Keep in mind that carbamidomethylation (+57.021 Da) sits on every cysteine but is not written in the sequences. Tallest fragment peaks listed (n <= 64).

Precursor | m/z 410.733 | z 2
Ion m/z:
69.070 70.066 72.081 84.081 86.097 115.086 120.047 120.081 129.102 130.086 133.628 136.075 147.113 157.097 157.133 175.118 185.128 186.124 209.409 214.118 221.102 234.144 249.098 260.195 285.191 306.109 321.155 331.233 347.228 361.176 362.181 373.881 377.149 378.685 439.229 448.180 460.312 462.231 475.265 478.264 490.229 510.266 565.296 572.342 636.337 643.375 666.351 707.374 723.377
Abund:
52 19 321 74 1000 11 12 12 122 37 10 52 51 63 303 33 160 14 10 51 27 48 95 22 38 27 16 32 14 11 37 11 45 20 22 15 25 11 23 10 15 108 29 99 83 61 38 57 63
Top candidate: IAASM(ox)ALK
Confidence: confident
PTMs: oxidation on M5; Molecular formula: C35H65N9O11S; Calculated mass: 819.4524 Da; Intensity explained: 63%; Backbone bonds with an ion: 7 of 7; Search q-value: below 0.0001; Neutral mass: 819.451 Da; Stretches of unproven order: none
Fragment ions: 84.08: imm. K-NH3 | 86.10: imm. L/I | 129.10: y1-H2O | 130.09: y1-NH3 | 147.11: y1 | 157.13: a2 | 185.13: b2 | 260.20: y2 | 306.11: int. ASM(ox) | 331.23: y3 | 377.15: int. AASM(ox) | 478.26: y4 | 490.23: b5 | 565.30: y5 | 572.34: y6-CH4SO | 636.34: y6 | 643.38: y7-CH4SO | 707.37: y7

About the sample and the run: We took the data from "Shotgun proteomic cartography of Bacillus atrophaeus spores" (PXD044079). Organism of origin: Bacillus atrophaeus ATCC 9372. Sample conditions: strain: ATCC 9372; material: spores; extract: SDS-PAGE single band, trypsin digest. The protein sample was treated with trypsin for digestion. Recorded on Q Exactive HF.